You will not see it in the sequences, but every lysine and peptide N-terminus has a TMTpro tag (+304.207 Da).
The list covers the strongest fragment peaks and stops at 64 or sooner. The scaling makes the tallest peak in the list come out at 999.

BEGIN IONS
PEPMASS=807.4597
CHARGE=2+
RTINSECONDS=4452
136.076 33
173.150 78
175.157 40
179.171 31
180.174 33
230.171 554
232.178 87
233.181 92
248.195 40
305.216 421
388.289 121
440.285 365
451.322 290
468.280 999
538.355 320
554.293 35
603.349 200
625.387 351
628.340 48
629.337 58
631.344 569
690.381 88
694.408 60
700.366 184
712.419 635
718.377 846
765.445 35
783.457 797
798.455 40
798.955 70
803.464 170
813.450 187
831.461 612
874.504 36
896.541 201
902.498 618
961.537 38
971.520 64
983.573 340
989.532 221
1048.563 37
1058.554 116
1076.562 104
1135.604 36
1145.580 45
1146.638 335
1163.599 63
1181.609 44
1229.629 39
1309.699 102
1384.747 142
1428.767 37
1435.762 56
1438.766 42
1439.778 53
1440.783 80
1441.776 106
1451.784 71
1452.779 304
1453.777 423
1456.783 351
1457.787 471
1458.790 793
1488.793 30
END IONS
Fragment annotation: 451.32 is y1 +K | 538.36 is y2 +S | 625.39 is y3 +S | 712.42 is y4 +S | 783.46 is y5 +A | 896.54 is y6 +I | 983.57 is y7 +S | 1146.64 is y8 +Y | 468.28 is b1 +Y | 631.34 is b2 +Y | 718.38 is b3 +S | 831.46 is b4 +I | 902.50 is b5 +A | 989.53 is b6 +S | 1076.56 is b7 +S | 1163.60 is b8 +S | 694.41 is y4-H2O | 765.45 is y5-H2O | 700.37 is b3-H2O | 813.45 is b4-H2O | 971.52 is b6-H2O | 1058.55 is b7-H2O | 1145.58 is b8-H2O | 440.29 is a1 | 603.35 is a2 | 690.38 is a3 | 803.46 is a4 | 874.50 is a5 | 961.54 is a6 | 1048.56 is a7 | 1135.60 is a8 | 798.46 is precursor-H2O²⁺ | 136.08 is immonium Y | 305.22 is cleaved tag | 798.96 is precursor-H2O²⁺ M+1
Sequences that fit:
1) YYSIASSSK (prob. 99%)
Modified residues: only the fixed ones | Theoretical neutral mass: 1612.8958 Da | Cleavages seen: 8 of 8 | Species: Mus musculus

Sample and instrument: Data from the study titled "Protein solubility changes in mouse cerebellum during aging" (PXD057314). The biological material was derived from Mus musculus. Experimental condition: run type: fraction series; material: cerebellum; fraction: 20. The enzyme used for digestion was trypsin. MS2 spectra: HCD, acquired on Orbitrap Exploris 480.